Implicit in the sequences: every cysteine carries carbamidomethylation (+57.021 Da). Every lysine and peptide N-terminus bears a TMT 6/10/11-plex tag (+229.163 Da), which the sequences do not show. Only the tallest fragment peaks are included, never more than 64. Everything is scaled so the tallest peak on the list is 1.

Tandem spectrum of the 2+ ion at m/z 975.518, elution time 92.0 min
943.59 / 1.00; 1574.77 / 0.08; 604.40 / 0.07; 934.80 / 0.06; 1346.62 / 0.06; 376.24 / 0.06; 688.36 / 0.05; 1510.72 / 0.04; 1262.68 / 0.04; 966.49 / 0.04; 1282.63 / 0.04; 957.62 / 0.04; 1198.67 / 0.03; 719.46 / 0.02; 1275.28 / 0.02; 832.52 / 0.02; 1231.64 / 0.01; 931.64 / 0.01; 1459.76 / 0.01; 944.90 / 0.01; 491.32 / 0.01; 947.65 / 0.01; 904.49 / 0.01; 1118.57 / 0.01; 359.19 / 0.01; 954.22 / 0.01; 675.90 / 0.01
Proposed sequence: EQSNPSM(ox)VLDIDK
Confidence: 99%
Theoretical neutral mass: 1949.0181 Da
Matched intensity: 23%
Bond coverage: 6 of 12
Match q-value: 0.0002
Organism: Homo sapiens
Ions assigned: 604.40 (y(3)) | 1346.62 (b(10)) | 376.24 (y(1)) | 688.36 (b(4)) | 1262.68 (y(9)) | 966.49 (precursor-H2O 2+) | 719.46 (y(4)) | 832.52 (y(5)) | 1231.64 (b(9)) | 1459.76 (b(11)) | 491.32 (y(2)) | 1118.57 (b(8))

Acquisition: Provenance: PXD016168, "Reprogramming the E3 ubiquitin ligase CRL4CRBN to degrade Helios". The sample derives from Homo sapiens. The sample: run type: fraction series; strain: Jurkat; material: cells; health: T-cell acute lymphoblastic leukemia cell line; time: 4 hours; tmt channels: vehicle (DMSO) x3, ALV1 1 µM, ALV2 1 µM; fraction: 7. Protease used: trypsin. The fragmentation method was CID, and the measurements were made on Orbitrap Fusion Lumos. MS2 resolution: low (0.5 m/z tolerance).